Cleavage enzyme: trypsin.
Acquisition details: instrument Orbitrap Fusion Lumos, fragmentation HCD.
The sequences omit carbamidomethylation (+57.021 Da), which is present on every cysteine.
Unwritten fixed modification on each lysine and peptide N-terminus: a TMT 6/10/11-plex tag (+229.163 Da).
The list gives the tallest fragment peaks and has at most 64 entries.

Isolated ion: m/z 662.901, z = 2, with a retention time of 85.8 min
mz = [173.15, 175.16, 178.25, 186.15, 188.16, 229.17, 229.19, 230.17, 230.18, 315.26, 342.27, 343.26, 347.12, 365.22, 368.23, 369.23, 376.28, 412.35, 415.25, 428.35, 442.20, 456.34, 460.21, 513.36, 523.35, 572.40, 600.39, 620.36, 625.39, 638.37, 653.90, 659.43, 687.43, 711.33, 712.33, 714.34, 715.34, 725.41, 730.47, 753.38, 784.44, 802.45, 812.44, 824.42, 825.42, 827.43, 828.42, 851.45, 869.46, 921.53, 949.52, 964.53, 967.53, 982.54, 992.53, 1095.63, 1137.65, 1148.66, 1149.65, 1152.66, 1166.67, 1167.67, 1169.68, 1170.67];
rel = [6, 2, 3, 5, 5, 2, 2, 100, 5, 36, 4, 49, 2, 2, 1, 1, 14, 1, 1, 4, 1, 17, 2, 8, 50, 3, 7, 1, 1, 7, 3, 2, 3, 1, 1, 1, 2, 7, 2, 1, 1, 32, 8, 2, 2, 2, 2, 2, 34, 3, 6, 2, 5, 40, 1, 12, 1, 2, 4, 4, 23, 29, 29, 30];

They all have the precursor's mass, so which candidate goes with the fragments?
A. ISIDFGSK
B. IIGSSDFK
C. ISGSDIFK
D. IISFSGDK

B
b and y ions matched in the spectrum: 4 for A, 14 for B, 6 for C and 6 for D.

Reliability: secure, 99%
Peak labels: y1 (376.28); y2 (523.35); y3 (638.37); y4 (725.41); y5 (812.44); y6 (869.46); y7 (982.54); b1 (343.26); b2 (456.34); b3 (513.36); b4 (600.39); b5 (687.43); b6 (802.45); b7 (949.52); y3-H2O (620.36); y6-H2O (851.45); y7-H2O (964.53); b6-H2O (784.44); a1 (315.26); a2 (428.35); a4 (572.40); a5 (659.43); a7 (921.53); p-H2O++ (653.90); internal-GSSD (347.12); intact tag (230.17)